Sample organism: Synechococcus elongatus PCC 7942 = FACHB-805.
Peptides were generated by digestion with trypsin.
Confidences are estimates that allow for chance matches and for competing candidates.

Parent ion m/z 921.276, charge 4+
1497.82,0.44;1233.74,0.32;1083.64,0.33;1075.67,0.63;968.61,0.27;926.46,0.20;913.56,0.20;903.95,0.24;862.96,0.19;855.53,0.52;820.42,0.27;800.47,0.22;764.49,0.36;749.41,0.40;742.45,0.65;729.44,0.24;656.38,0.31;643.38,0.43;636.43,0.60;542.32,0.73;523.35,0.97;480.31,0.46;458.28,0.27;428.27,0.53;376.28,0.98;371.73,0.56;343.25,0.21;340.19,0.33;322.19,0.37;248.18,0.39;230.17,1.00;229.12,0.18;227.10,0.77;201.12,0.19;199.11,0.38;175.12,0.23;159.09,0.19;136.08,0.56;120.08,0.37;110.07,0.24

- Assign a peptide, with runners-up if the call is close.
  - [TMT6plex]-LHYVLIDIDADPEIAQSAGVVGTPTLQLFK[TMT6plex] - highly likely

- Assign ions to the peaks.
  110.07 -> immonium H, 120.08 -> immonium F, 136.08 -> immonium Y, 199.11 -> int TP, 201.12 -> int ID-CO, 227.10 -> int PE, 229.12 -> int ID, 230.17 -> whole tag, 322.19 -> b3(2+), 340.19 -> int PEI, 343.25 -> b1, 371.73 -> b4(2+), 376.28 -> y1, 428.27 -> b5(2+), 480.31 -> b2, 523.35 -> y2, 542.32 -> b7(2+), 636.43 -> y3, 643.38 -> b3, 656.38 -> b9(2+), 742.45 -> b4, 749.41 -> b11(2+), 764.49 -> y4, 855.53 -> b5, 968.61 -> b6, 1075.67 -> y7, 1083.64 -> b7, 1233.74 -> y9, 1497.82 -> b11

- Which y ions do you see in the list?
  y1, y2, y3, y4, y7 and y9.

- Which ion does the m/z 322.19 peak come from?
  mz=322.19; ion=b3(2+); description=the first 3 residues (LHY), charge 2+